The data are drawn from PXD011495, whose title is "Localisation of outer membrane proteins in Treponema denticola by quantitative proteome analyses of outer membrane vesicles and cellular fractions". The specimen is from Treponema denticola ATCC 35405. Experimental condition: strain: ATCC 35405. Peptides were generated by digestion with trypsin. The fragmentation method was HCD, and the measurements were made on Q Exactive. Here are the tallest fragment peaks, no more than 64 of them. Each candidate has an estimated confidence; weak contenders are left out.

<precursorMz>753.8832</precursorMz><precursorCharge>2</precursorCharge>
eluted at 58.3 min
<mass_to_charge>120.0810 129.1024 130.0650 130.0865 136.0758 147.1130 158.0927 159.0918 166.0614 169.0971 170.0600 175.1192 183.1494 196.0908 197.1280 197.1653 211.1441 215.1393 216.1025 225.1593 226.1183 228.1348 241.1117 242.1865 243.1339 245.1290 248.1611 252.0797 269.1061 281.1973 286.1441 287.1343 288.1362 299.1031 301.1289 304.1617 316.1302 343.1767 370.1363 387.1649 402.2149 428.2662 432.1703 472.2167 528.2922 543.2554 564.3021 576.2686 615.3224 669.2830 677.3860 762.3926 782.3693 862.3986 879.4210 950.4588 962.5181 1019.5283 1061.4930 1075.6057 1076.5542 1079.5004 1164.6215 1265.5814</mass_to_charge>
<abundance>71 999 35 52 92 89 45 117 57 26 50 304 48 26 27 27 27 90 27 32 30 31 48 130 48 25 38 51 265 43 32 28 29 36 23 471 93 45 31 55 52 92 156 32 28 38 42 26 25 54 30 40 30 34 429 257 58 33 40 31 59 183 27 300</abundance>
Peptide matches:
#1 MHYIGIDIGSTATK, 0.95
Calculated monoisotopic mass: 1505.7548 Da | Precursor mass error: -2.0 ppm | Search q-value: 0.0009 | Neutral mass: 1505.752 Da | Order not shown by the fragments: M1-H2, G5-D7, G9-A12
Peak identities:
mz,ion
129.10,y1-H2O
269.11,b2
432.17,b3
136.08,imm. Y
147.11,y1
962.52,y10
130.09,y1-NH3
241.11,a2
564.30,y6
248.16,y2
1075.61,y11
677.39,y7
Probably mixed in: LKWEAPISYDER [z=2] - y1 175.12, b2 242.19, y2 304.16, b3 428.27, y5 669.28, y6 782.37, y7 879.42, y8 950.46, y9 1079.50, y10 1265.58